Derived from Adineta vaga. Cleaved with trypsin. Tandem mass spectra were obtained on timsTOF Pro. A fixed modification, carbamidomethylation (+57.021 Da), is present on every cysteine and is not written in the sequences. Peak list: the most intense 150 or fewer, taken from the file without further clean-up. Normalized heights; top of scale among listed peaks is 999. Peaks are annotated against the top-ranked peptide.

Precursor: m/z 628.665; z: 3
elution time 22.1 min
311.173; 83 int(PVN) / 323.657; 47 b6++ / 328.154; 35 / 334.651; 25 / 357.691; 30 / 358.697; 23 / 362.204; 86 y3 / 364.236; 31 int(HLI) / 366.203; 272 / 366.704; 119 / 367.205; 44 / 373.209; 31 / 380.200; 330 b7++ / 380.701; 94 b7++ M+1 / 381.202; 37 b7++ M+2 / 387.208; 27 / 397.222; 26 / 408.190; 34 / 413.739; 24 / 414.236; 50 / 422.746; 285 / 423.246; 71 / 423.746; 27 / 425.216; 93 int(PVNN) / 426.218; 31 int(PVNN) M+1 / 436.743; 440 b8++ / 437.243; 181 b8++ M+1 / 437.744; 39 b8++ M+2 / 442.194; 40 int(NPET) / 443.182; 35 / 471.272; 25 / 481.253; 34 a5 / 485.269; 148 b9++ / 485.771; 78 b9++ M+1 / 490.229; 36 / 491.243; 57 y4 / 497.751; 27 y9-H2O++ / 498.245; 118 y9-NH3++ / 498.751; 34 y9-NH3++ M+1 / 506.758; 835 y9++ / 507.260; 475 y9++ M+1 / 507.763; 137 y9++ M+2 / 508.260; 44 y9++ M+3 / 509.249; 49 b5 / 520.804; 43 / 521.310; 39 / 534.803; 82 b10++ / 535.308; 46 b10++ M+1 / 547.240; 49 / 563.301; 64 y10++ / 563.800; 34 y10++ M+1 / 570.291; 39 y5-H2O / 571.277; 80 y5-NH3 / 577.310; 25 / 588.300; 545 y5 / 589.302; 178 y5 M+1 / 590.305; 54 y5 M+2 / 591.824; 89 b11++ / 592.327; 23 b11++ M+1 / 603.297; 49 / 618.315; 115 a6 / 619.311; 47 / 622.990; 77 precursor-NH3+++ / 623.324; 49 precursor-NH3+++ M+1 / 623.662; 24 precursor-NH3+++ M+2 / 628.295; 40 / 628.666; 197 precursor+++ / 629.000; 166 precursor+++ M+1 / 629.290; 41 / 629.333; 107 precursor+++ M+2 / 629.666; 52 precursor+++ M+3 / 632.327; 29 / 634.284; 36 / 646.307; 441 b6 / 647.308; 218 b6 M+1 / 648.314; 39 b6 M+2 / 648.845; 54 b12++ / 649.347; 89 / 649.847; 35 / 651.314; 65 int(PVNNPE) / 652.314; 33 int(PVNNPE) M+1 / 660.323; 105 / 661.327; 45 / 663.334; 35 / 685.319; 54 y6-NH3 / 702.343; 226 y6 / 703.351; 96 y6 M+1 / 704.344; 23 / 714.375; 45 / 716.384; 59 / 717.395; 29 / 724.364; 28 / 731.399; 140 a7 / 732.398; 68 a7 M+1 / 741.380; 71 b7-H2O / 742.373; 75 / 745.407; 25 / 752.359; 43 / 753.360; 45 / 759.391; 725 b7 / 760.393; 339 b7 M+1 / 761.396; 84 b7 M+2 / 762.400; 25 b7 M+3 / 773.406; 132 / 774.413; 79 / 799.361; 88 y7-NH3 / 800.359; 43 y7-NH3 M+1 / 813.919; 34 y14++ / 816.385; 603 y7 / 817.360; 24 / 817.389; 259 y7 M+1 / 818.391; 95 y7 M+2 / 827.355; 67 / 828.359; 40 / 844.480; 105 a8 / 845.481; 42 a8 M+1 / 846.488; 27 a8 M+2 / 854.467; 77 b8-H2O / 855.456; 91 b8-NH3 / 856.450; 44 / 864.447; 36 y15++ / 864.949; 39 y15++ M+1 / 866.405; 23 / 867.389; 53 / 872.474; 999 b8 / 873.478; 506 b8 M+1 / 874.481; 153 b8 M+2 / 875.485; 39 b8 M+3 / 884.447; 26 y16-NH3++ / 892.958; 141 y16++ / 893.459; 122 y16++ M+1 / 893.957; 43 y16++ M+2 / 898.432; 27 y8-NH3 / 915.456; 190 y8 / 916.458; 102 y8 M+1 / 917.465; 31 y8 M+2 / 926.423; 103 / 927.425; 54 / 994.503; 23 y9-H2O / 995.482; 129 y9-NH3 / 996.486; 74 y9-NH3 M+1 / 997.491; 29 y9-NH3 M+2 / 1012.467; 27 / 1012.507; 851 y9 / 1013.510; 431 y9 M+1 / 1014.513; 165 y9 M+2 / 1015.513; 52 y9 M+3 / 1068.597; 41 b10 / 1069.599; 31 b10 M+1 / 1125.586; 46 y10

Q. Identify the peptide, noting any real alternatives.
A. VGTNHHLIPVNNPETNK (almost certain, 99%)

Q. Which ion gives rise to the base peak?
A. m/z 872.474 is b8: the first 8 residues (VGTNHHLI), charge 1+.

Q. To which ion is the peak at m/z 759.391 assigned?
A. m/z: 759.391 | Ion: b7 | Description: the first 7 residues (VGTNHHL), charge 1+

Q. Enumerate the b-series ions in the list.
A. b5, b6, b7, b8, b9, b10, b11 and b12.

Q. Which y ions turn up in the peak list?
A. y3, y4, y5, y6, y7, y8, y9, y10, y14, y15 and y16.